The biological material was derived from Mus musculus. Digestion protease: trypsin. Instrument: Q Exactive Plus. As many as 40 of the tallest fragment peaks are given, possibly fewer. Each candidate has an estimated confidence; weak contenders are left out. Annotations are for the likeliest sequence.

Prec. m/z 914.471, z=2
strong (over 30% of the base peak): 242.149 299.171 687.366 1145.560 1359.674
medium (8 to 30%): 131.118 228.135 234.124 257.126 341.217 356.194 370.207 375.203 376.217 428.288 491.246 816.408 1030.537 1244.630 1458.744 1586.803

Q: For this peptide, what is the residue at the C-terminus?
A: That is lysine (K).

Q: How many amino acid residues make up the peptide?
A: Residues: 18.

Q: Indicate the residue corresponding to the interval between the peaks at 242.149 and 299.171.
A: They sit 57.022 apart, and that matches glycine (G) (residue mass 57.021).

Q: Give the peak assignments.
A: 376.217: y4+, 491.246: y5+, 687.366: y7+, 816.408: y8+, 1030.537: y10+, 1145.560: y11+, 1244.630: y12+, 1359.674: y13+, 1458.744: y14+, 1586.803: y16+, 242.149: b2+, 299.171: b3+, 370.207: b4+, 228.135: internal GAV, 257.126: internal QGA, 356.194: internal QGAV

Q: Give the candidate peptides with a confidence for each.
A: LQGAVDVDTLEPVDAASK
Estimated confidence: 99%

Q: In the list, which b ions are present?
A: b2, b3 and b4.

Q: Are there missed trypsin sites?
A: None.